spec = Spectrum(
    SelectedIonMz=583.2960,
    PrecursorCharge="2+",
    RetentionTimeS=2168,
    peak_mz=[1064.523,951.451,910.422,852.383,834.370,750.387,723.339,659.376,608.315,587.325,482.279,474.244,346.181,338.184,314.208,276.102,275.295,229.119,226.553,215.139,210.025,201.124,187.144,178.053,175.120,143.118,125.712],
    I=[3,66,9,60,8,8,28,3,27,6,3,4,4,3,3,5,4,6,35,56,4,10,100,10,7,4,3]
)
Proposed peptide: TLVEDGNVYR, very high
Mods: none; Chemical formula: C50H80N14O18; Calculated mass: 1164.5775 Da; Precursor mass error: -0.0 ppm; Source protein: Isoleucine--tRNA ligase (ileS, A0A1M7TER0); Protein positions: 170-179; Neutral mass: 1164.577 Da; Residues the ladder does not order: G6-V8
Annotation: y1 (175.12) | a2 (187.14) | int VE-CO (201.12) | b2 (215.14) | int VE (229.12) | b3 (314.21) | y2 (338.18) | y5 (608.32) | y6 (723.34) | y7-H2O (834.37) | y7 (852.38) | y8 (951.45) | y9 (1064.52)

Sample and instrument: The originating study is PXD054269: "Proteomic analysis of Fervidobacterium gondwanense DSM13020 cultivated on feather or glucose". Sample organism: Fervidobacterium gondwanense DSM 13020. Conditions of this sample: strain: DSM 13020; genome: CP126501. The digest was prepared with trypsin. Note that the instrument was Orbitrap Exploris 480.